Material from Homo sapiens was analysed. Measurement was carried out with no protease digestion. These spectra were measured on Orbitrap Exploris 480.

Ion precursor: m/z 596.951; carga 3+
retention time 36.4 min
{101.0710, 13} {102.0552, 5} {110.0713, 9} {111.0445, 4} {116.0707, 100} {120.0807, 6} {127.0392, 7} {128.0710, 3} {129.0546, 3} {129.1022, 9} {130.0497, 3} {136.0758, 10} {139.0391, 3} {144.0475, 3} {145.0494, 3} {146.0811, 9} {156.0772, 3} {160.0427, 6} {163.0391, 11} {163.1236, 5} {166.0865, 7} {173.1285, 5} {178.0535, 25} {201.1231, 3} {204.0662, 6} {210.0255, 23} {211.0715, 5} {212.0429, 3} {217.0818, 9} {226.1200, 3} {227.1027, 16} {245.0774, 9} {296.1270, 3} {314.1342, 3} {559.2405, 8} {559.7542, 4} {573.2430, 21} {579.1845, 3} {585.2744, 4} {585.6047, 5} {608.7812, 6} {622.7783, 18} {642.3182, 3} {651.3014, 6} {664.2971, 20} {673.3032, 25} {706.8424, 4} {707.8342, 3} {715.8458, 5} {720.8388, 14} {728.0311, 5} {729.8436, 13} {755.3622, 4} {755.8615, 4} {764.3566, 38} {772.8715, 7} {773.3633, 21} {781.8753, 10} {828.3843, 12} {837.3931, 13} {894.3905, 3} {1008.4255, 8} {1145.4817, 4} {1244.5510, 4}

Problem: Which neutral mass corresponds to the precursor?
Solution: 1787.831 Da [(m/z − 1.00728) × 3].

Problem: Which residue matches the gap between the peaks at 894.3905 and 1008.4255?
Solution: The residue mass of asparagine (N) is 114.0429, which matches the gap of 114.0350.

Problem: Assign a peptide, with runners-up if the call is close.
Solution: DEYAC(cam)RVNHVTLSQP
Match confidence: 99%
Next best: none in contention

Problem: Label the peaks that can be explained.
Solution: 116.07 (y(1) +P); 245.08 (b(2) +DE); 894.39 (b(7)); 1008.43 (b(8) +N); 1145.48 (b(9) +H); 573.24 (b(9) 2+); 1244.55 (b(10) +V); 622.78 (b(10) 2+); 673.30 (b(11) 2+ +T); 729.84 (b(12) 2+ +L); 773.36 (b(13) 2+ +S); 837.39 (b(14) 2+ +Q); 226.12 (y(2)-H2O); 227.10 (y(2)-NH3); 314.13 (y(3)-NH3); 664.30 (b(11)-H2O 2+); 720.84 (b(12)-H2O 2+); 764.36 (b(13)-H2O 2+); 828.38 (b(14)-H2O 2+); 217.08 (a(2)); 173.13 (internal VT-CO); 201.12 (internal VT); 101.07 (immonium Q); 102.06 (immonium E); 110.07 (immonium H); 136.08 (immonium Y)

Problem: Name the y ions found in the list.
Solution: y1.

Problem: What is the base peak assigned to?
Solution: mz=116.0707; ion=y(1); description=the last residue (P), charge 1+

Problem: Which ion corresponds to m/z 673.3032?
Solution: That's b(11) 2+ at m/z 673.3032, in other words the first 11 residues (DEYACRVNHVT), charge 2+.

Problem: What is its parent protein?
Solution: Beta-2-microglobulin (B2M, P61769), residues 96 to 110.